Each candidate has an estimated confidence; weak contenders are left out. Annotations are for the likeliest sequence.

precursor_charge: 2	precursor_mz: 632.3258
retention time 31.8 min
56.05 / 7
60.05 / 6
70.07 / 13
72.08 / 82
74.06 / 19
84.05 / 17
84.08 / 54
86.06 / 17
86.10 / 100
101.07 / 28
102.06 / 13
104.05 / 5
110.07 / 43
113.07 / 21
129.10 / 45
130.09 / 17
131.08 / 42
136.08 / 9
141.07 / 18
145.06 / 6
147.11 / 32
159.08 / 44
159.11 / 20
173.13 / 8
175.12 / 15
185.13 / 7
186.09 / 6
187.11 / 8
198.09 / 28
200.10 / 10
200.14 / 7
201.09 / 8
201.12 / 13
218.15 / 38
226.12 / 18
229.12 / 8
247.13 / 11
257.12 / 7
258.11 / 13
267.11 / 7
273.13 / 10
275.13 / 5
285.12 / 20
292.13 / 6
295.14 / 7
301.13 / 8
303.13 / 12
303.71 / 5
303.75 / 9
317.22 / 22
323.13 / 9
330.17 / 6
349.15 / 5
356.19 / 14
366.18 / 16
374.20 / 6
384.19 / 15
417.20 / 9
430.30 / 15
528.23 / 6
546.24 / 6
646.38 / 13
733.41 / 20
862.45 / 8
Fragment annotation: 147.11 (y1); 218.15 (y2); 317.22 (y3); 430.30 (y4); 646.38 (y6); 733.41 (y7); 862.45 (y8); 159.08 (b2); 303.13 (b4); 129.10 (y1-H2O); 130.09 (y1-NH3); 200.14 (y2-H2O); 201.12 (y2-NH3); 141.07 (b2-H2O); 198.09 (b3-H2O); 285.12 (b4-H2O); 384.19 (b5-H2O); 131.08 (a2); 275.13 (a4); 145.06 (int(GS)); 159.11 (int(SV-CO)); 187.11 (int(SV)); 229.12 (int(VE)); 330.17 (int(SEL)); 417.20 (int(SSEL)); 60.05 (imm. S); 72.08 (imm. V); 74.06 (imm. T); 84.05 (imm. E-H2O); 84.08 (imm. K-NH3); 86.10 (imm. L/I); 102.06 (imm. E)
Proposed peptide: GTGSVESSELVAK, firm, 99%
Formula: C52H90N14O22; Calculated mass: 1262.6354 Da; Explained intensity: 68%; Cleavages seen: 9 of 12; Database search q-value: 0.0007; Measured neutral mass: 1262.637 Da; Termini: one end was not made by the enzyme; Order not shown by the fragments: G1-T2, G3-S4, S8-E9

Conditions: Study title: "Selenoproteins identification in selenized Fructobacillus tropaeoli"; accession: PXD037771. The sample was sourced from Fructobacillus tropaeoli. Conditions of this sample: strain: CRL 2034; material: cell-free extract; medium: MRSf; time: 24 h growth; extract: size-exclusion chromatography selenium peak fraction, trypsin digest. Protein digestion was performed with trypsin. MS/MS on Q Exactive HF, fragmentation by HCD.